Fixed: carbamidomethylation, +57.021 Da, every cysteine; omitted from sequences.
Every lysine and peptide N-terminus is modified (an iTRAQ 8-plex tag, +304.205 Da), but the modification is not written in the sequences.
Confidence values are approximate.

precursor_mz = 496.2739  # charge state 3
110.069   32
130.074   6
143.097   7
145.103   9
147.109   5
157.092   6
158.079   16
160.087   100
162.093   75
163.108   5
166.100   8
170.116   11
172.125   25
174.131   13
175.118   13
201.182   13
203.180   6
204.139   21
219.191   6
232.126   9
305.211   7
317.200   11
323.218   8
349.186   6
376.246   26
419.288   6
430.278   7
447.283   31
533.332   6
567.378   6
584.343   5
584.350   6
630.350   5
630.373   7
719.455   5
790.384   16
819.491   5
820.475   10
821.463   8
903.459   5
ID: AAHLCAEAALR, probability 99%
PTMs: only the fixed ones; Precursor error: -2.0 ppm; Bond coverage: 7 of 10; Protein: Proliferation-associated protein 2G4 (Pa2g4, P50580); Position in protein: 145-155; Measured neutral mass: 1485.800 Da; Order not shown by the fragments: A6-E7, A8-L10
Fragment matches: 175.118 (y1+), 430.278 (y4+), 630.350 (y6+), 790.384 (y7+), 903.459 (y8+), 376.246 (b1+), 447.283 (b2+), 584.343 (b3+), 419.288 (a2+), 110.069 (imm. H), 305.211 (intact tag)

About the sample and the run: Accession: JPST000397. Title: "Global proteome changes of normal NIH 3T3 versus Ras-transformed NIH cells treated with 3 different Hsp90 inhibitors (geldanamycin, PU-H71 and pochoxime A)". organism=Mus musculus. Recorded for this sample: material: cultured fibroblast cells; time: 24 h treatment; medium: DMEM with 10% fetal bovine serum; mixed in run: normal NIH-3T3 and Ras-transformed NIH-3T3 cells treated with vehicle (DMSO), geldanamycin, PU-H71 or pochoxime A. Digestion enzyme: trypsin. Analysis was carried out on TripleTOF 5600.